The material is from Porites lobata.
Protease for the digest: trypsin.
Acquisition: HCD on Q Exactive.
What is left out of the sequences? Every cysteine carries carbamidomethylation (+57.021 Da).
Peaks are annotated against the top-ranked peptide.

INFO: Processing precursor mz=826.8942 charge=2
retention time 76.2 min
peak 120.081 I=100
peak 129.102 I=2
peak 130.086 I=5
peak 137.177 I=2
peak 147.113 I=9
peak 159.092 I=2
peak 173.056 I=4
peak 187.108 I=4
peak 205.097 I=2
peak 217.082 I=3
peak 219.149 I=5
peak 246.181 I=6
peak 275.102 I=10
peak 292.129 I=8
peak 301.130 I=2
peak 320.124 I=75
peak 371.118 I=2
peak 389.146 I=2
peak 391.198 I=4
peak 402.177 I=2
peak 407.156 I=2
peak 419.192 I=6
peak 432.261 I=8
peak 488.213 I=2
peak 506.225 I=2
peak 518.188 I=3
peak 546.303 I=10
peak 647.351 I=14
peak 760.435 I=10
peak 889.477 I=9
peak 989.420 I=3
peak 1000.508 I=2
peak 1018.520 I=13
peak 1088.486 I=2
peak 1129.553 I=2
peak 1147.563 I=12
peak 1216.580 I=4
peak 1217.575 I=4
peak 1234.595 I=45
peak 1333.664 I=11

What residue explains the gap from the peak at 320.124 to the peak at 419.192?
Measured gap 99.068 versus residue mass 99.068: a match to valine (V).

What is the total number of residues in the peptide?
14 residues.

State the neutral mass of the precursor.
Evaluating 2 × (m/z − 1.00728) gives 1651.774 Da.

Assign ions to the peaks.
147.113 -> y1, 246.181 -> y2, 432.261 -> y3, 546.303 -> y4, 647.351 -> y5, 760.435 -> y6, 889.477 -> y7, 1018.520 -> y8, 1147.563 -> y9, 1234.595 -> y10, 1333.664 -> y11, 173.056 -> b2, 320.124 -> b3, 419.192 -> b4, 506.225 -> b5, 129.102 -> y1-H2O, 130.086 -> y1-NH3, 1000.508 -> y8-H2O, 1129.553 -> y9-H2O, 1216.580 -> y10-H2O, 1217.575 -> y10-NH3, 488.213 -> b5-H2O, 292.129 -> a3, 391.198 -> a4, 187.108 -> internal VS, 205.097 -> internal GF, 217.082 -> internal SE, 301.130 -> internal NW, 402.177 -> internal TNW, 120.081 -> imm. F, 159.092 -> imm. W

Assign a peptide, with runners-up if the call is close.
DGFVSEEELTNWVK
Certainty: 0.99

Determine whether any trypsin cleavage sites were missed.
Count: 0.

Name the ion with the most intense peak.
m/z 120.081 is imm. F: the immonium ion of phenylalanine.